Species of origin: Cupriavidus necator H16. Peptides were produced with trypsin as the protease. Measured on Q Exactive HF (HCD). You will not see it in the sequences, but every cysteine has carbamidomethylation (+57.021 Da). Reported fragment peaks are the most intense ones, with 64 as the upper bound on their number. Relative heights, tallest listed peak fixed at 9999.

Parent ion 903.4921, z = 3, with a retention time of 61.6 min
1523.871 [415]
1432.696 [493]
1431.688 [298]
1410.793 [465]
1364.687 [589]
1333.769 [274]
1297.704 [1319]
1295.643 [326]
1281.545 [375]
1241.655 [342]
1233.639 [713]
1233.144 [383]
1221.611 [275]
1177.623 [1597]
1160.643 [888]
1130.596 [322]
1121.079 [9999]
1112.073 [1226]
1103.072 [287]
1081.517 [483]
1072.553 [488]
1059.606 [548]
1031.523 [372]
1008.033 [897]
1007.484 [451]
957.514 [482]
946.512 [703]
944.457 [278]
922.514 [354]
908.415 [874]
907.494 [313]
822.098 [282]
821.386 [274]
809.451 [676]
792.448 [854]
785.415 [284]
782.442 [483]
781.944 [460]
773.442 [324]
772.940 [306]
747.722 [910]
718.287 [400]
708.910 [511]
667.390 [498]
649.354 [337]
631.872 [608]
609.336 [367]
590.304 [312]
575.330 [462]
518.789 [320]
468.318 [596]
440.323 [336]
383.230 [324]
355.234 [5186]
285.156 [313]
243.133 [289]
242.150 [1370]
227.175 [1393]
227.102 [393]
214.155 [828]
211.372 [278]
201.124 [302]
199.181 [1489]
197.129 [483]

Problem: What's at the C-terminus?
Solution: Arginine, i.e. R.

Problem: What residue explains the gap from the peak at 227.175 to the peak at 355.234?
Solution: With a residue mass of 128.059, glutamine (Q) matches the gap of 128.059.

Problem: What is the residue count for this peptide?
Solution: Residue count: 24.

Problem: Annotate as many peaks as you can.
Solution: 199.181: a2, 201.124: internal SL, 214.155: internal LQ-CO, 227.102: internal PE, 227.175: b2, 242.150: internal LQ, 355.234: b3, 440.323: a4, 468.318: b4, 609.336: y5, 649.354: y11 2+, 785.415: y21 3+, 809.451: y7, 946.512: y8, 957.514: y17 2+, 1008.033: y18 2+, 1072.553: y19 2+, 1112.073: y20-H2O 2+, 1121.079: y20 2+, 1160.643: y10, 1177.623: y21 2+, 1233.144: y22-NH3 2+, 1233.639: y22-NH3 2+ iso1, 1241.655: y22 2+, 1297.704: y11, 1410.793: y12, 1523.871: y13

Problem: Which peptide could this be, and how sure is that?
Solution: LLQLPETSTSDLLHTLHSLGYLTR (very strong)